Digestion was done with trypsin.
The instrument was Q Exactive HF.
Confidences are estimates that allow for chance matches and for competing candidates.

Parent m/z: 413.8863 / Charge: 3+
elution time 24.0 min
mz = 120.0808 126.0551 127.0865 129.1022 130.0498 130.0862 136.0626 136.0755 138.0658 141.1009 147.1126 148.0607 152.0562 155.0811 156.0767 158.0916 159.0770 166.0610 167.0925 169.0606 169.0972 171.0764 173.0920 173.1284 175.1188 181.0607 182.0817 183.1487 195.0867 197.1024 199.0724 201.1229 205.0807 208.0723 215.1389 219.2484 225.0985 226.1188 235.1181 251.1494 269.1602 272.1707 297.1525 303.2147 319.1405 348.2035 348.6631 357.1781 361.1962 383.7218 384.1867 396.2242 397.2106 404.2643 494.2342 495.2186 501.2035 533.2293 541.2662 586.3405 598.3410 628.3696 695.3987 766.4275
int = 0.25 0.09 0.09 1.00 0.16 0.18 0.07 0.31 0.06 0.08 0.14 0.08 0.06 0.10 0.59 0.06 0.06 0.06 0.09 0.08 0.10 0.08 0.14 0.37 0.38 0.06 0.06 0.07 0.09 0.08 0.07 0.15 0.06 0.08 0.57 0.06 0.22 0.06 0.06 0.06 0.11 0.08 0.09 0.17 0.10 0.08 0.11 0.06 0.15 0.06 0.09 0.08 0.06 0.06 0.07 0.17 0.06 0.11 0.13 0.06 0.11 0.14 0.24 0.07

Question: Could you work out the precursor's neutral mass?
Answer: 1238.637 Da, from (m/z − 1.00728) × 3.

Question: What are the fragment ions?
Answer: {"y1": 175.1188, "y6": 695.3987, "y2": 303.2147, "b1": 130.0498, "y5": 598.3410, "b2-H2O": 169.0606, "y6^2": 348.2035, "y7": 766.4275, "y3": 404.2643, "y7^2": 383.7218, "y1-NH3": 158.0916, "a2": 159.0770}

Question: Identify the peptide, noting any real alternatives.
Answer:
1. [+42.0106]-SGSSLAPGHTKR, 0.99

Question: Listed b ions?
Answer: b1.